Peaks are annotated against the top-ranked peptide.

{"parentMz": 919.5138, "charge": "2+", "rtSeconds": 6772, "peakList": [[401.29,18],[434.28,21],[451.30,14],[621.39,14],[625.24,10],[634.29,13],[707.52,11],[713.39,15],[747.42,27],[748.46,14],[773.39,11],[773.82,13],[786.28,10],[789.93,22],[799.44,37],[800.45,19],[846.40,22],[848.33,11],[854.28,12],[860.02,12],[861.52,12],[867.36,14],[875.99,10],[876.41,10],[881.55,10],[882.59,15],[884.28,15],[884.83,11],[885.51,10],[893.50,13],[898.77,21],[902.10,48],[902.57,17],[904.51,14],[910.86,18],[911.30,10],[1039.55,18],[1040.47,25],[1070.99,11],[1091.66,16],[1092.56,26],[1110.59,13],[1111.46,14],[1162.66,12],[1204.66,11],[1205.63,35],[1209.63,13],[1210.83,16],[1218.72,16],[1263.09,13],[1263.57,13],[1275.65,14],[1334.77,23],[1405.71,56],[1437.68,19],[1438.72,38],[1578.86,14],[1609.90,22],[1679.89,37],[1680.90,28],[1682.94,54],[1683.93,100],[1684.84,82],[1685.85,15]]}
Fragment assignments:
401.29: y3 +LLR
799.44: y7
1091.66: y9 +YE
1204.66: y10 +L
434.28: b1 +(+304.21)-E
634.29: b3 +AE
747.42: b4 +L
1039.55: b6 +YE
1110.59: b7 +A
1209.63: b8 +V
1437.68: b10 +LD
1092.56: b7-H2O
882.59: a5
748.46: b4 13C
800.45: y7 13C
Assignment: (+304.21)-EAELYEAVLDLLR
Probability: 90%
Alternative assignments: none found
Modified residues: a TMTpro tag on the N-terminus
Formula: C77[13C]7H137N17[15N]2O26
Backbone bonds with an ion: 7 of 12
From protein: Transcriptional regulator, TetR family (KY5_3367c, A0A291QA88)
Location: 17-29
Species: Streptomyces formicae
Precursor neutral mass: 1837.013 Da

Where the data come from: Species sampled: Streptomyces formicae. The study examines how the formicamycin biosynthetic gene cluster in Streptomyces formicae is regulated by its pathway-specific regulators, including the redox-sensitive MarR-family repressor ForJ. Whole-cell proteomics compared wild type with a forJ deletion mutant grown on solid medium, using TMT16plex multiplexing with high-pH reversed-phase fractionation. Recorded for this sample: material: whole-cell biomass; medium: SFM agar; time: 5 days growth. Peptides were produced with trypsin as the protease. Fragmentation: CID; instrument: Orbitrap Eclipse. Fragment tolerance: 0.5 m/z.